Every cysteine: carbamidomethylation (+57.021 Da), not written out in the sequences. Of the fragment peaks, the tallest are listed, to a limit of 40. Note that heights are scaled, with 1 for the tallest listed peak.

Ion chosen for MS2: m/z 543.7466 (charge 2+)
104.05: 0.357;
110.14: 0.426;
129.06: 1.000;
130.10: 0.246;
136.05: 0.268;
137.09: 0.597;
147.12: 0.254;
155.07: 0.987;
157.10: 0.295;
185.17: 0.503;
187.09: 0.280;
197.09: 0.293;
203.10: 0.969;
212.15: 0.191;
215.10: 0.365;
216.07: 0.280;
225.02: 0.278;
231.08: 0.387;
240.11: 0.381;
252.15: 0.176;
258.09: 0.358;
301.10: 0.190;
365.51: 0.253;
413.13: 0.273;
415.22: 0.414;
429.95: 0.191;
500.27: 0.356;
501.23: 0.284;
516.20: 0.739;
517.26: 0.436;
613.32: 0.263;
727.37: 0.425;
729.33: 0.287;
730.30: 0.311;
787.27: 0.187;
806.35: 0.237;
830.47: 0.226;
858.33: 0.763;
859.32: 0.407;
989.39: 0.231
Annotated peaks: 155.07 = y1, 212.15 = y2, 429.95 = y4, 517.26 = y5, 729.33 = y7, 365.51 = y7++, 137.09 = y1-H2O, 413.13 = y4-NH3, 225.02 = b2-H2O, 215.10 = a2, 104.05 = imm M
Best match: ELDPDSSMGK(+8.01), 0.99
Modifications: a heavy SILAC label on K10 | Backbone bonds with an ion: 5 of 9 | Order not fixed by the main ion series: E1-D3, P4-D5, S7-M8

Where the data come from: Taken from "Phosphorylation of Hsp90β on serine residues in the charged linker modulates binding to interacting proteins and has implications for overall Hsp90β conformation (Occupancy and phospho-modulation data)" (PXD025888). The origin of the sample is Homo sapiens. These spectra were measured on Orbitrap Fusion. Fragments were measured at unit resolution, so match them within 0.5 m/z.